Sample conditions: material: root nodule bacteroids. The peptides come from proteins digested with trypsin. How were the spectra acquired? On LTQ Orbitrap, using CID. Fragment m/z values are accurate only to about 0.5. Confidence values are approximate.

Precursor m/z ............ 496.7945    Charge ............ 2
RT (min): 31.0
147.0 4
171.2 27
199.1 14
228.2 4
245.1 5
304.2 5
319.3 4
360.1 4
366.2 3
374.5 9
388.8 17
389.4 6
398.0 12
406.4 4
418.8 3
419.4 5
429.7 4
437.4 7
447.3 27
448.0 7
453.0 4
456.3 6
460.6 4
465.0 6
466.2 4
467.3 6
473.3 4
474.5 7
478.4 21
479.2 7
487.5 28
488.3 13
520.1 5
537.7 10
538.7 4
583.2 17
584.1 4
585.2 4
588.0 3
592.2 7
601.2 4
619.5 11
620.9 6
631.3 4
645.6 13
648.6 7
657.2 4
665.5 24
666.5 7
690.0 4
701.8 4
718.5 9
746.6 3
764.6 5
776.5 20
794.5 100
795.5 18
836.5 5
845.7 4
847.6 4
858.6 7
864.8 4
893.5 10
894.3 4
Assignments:
y_3 +VKK	374.5
y_4 +Y	537.7
y_5 +Q	665.5
y_6 +E	794.5
y_6++	398.0
y_7 +V	893.5
y_7++	447.3
b_2 +VV	199.1
b_4 +EQ	456.3
b_5 +Y	619.5
b_6 +V	718.5
y_6-H2O	776.5
y_6-H2O++	388.8
a_2	171.2
y_4 iso1	538.7
y_5 iso1	666.5
y_6 iso1	795.5
y_7 iso1	894.3
Peptide call: VVEQYVKK
Conf.: secure, 99%
Runners-up: none found
Modified residues: none; Calculated monoisotopic mass: 991.5702 Da; Explained intensity: 54%; Backbone bonds with an ion: 6 of 7; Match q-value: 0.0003